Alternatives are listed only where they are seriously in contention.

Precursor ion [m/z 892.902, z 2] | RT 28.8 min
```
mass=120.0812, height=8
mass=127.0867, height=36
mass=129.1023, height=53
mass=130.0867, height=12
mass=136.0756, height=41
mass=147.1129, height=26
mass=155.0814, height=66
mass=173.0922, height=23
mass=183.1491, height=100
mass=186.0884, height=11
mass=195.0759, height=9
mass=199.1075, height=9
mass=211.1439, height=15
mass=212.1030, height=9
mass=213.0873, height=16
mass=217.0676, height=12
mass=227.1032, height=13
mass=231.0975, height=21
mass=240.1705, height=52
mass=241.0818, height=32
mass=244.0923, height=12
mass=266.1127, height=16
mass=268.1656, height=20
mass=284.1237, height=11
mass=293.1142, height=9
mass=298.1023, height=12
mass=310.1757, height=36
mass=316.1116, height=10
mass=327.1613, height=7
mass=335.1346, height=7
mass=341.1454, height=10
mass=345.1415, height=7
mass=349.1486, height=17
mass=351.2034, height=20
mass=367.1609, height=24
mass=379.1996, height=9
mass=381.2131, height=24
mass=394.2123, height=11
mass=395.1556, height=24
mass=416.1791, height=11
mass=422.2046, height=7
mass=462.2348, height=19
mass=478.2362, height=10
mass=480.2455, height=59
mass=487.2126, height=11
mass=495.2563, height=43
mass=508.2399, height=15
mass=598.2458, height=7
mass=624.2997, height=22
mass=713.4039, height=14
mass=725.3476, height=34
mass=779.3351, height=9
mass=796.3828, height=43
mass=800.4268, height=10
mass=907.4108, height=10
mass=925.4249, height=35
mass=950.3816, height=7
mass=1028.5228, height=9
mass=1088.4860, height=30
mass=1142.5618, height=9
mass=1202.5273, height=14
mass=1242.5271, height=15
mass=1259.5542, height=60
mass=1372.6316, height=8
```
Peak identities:
127.0867	GP-CO internal
129.1023	y_1-H2O
130.0867	y_1-NH3
136.0756	immonium Y
147.1129	y_1
155.0814	GP internal
173.0922	AT internal
183.1491	PI-CO internal
186.0884	NA internal
211.1439	PI internal
231.0975	a_2
241.0818	b_2-H2O
244.0923	EN internal
266.1127	EGP-H2O internal
268.1656	GPI internal
284.1237	EGP internal
293.1142	YE internal
298.1023	b_3-H2O
310.1757	y_2
316.1116	b_3
335.1346	GNY internal
345.1415	TEN internal
349.1486	NAY internal
381.2131	y_3
395.1556	b_4-H2O
416.1791	ATEN internal
495.2563	y_4
508.2399	b_5-H2O
624.2997	y_5
725.3476	y_6
796.3828	y_7
907.4108	y_8-H2O
925.4249	y_8
1088.4860	y_9
1202.5273	y_10
1242.5271	y_11-NH3
1259.5542	y_11
1372.6316	y_12
Shortlist:
- EEGPIGNYEATENAYK	99%
Modifications: none
Elemental formula: C77H113N19O30
Monoisotopic mass: 1783.7901 Da
Share of listed intensity explained: 72%
Order not fixed by the main ion series: E1-G3

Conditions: Conditions of this sample: organism: Alternaria alternata; material: resting conidia. Peptides were produced with trypsin as the protease. MS instrument: Q Exactive.